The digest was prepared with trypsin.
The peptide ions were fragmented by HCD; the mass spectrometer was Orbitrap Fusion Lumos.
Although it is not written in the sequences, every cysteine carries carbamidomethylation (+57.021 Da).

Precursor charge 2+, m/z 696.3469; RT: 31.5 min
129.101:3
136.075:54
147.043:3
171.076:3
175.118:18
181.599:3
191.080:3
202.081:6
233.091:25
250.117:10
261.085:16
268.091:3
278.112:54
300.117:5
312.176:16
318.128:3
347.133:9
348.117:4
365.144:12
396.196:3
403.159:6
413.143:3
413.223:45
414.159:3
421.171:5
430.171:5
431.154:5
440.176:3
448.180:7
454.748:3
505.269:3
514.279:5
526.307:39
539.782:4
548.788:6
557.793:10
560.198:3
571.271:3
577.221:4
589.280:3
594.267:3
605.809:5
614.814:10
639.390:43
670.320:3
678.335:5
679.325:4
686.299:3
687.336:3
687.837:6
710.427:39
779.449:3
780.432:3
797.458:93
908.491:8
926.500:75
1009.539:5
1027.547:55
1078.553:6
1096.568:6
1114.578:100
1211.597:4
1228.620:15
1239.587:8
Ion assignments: [(1114.578, "y10"), (797.458, "y7"), (926.500, "y8"), (1027.547, "y9"), (278.112, "b2"), (136.075, "immonium Y"), (413.223, "y3"), (639.390, "y5"), (710.427, "y6"), (526.307, "y4"), (175.118, "y1"), (261.085, "b2-NH3"), (312.176, "y2"), (1228.620, "y11"), (365.144, "b3"), (614.814, "y11^2"), (557.793, "y10^2"), (250.117, "a2"), (347.133, "b3-H2O"), (908.491, "y8-H2O"), (448.180, "b4-H2O"), (202.081, "internal NS"), (1096.568, "y10-H2O"), (687.837, "p-NH3^2"), (548.788, "y10-H2O^2"), (605.809, "y11-H2O^2"), (1009.539, "y9-H2O"), (514.279, "y9^2"), (300.117, "internal STE-H2O"), (348.117, "b3-NH3"), (1211.597, "y11-NH3"), (577.221, "b5-H2O"), (454.748, "y8-H2O^2"), (396.196, "y3-NH3"), (780.432, "y7-NH3"), (779.449, "y7-H2O"), (318.128, "internal STE"), (505.269, "y9-H2O^2"), (687.336, "p-H2O^2")]
Shortlist:
1) YNSTESALLTHR - near certain, 99%
Mass error: -3.5 ppm | Explained intensity: 87% | Backbone bonds with an ion: 11 of 11 | Residues the ladder does not order: none